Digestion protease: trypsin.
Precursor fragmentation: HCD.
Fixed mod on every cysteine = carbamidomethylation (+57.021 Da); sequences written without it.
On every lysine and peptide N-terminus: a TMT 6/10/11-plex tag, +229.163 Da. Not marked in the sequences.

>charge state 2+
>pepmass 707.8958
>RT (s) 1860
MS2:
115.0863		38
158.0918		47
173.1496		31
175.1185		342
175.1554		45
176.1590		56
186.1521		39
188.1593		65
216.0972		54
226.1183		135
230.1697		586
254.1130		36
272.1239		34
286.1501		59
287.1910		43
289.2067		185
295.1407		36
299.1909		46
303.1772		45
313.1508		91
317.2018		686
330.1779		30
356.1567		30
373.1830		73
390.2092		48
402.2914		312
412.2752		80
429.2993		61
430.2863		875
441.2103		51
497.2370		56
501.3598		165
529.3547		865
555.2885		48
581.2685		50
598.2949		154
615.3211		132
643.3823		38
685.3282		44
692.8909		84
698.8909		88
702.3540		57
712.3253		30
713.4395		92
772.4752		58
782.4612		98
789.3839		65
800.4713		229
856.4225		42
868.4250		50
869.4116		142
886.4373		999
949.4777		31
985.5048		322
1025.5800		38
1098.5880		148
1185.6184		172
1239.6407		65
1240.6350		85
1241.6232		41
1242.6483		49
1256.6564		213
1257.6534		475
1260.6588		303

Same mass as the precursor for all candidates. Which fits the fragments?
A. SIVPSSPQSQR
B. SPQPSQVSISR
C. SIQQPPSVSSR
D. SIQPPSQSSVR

A

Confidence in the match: 99%
Peak identities: 158.0918 y(1)-NH3; 175.1185 y(1); 216.0972 int QS; 226.1183 int PQ; 230.1697 intact tag; 254.1130 int PSS-H2O; 272.1239 int PSS; 286.1501 y(2)-NH3; 289.2067 a(1); 295.1407 int SPQ-H2O; 303.1772 y(2); 313.1508 int SPQ; 317.2018 b(1); 373.1830 y(3)-NH3; 390.2092 y(3); 402.2914 a(2); 412.2752 b(2)-H2O; 430.2863 b(2); 441.2103 int PQSQ; 497.2370 int PSSPQ; 501.3598 a(3); 529.3547 b(3); 598.2949 y(5)-NH3; 615.3211 y(5); 685.3282 y(6)-NH3; 698.8909 parent-H2O++; 702.3540 y(6); 713.4395 b(5); 772.4752 a(6); 782.4612 b(6)-H2O; 789.3839 y(7); 800.4713 b(6); 868.4250 y(8)-H2O; 869.4116 y(8)-NH3; 886.4373 y(8); 985.5048 y(9); 1025.5800 b(8); 1098.5880 y(10)